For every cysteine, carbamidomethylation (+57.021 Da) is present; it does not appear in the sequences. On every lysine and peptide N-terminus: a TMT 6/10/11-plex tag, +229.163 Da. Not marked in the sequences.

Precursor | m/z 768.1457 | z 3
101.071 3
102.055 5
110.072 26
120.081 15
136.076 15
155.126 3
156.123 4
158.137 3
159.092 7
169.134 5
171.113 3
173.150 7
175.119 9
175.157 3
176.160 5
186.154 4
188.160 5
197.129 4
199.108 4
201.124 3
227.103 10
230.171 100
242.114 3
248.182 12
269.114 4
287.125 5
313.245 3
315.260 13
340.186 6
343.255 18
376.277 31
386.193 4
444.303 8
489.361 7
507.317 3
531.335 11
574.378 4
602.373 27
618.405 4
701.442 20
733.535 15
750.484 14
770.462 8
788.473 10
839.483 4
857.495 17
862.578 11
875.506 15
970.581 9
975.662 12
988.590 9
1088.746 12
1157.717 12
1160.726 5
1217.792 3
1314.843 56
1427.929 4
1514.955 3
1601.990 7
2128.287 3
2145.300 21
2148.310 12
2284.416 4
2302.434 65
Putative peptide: LTSAVSSLPELLEKK
Confidence: confident, 99%
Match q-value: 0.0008
Peaks accounted for: immonium E at 102.06, int AV at 171.11, int PE-CO at 199.11, int SL at 201.12, int PE at 227.10, cleaved tag at 230.17, a1 at 315.26, int LPE at 340.19, b1 at 343.26, y1 at 376.28, b2 at 444.30, b3 at 531.34, a4 at 574.38, b4 at 602.37, b5 at 701.44, y2 at 733.54, b6-H2O at 770.46, b6 at 788.47, b7-H2O at 857.50, y3 at 862.58, b7 at 875.51, b8-H2O at 970.58, y4 at 975.66, b8 at 988.59, y5 at 1088.75, y6 at 1217.79, y7 at 1314.84, y8 at 1427.93, y9 at 1514.96, y10 at 1601.99, precursor at 2302.43

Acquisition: Organism of origin: Homo sapiens. Protein digestion was performed with trypsin. MS/MS acquired on Q Exactive HF-X. Charge deconvolution was applied to those fragments whose charge was readable.